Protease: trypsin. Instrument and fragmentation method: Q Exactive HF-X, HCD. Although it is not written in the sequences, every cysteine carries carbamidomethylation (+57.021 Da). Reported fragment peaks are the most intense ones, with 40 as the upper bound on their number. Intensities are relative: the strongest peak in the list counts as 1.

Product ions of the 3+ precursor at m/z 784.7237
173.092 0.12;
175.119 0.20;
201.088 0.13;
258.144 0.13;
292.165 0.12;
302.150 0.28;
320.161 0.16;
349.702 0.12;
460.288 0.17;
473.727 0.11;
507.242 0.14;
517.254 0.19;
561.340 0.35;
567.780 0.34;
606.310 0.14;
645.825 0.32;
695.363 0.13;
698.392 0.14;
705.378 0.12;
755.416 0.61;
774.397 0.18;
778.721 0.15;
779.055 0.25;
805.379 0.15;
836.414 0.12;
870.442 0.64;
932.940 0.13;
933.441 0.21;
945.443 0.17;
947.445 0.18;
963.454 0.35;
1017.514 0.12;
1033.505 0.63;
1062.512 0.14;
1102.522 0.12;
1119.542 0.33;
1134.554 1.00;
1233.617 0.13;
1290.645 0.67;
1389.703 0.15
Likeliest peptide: (+27.99)-KYSQGNVSAVGVTYDGHTALTR - 90%
Formula: C101H158N30O35
Calculated monoisotopic mass: 2351.1506 Da
Bonds covered: 13 of 21
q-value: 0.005
Order not fixed by the main ion series: K1-Y2, S3-V7, S8-A9, A19-T21
Ion assignments: y10 1134.554; y12 1290.645; y8 870.442; y9 1033.505; y7 755.416; b9 963.454; y5 561.340; y10(2+) 567.780; b11 1119.542; y12(2+) 645.825; b2-18 302.150; p-17(3+) 779.055; y1 175.119; y9(2+) 517.254; y15(2+) 774.397; y4 460.288; b9-18 945.443; b2 320.161; y13 1389.703; b7 805.379; p-18(3+) 778.721; y6 698.392; b10 1062.512; y13(2+) 695.363; internal VSA 258.144; y11 1233.617; b11-17 1102.522; a2 292.165; y6(2+) 349.702; internal TA 173.092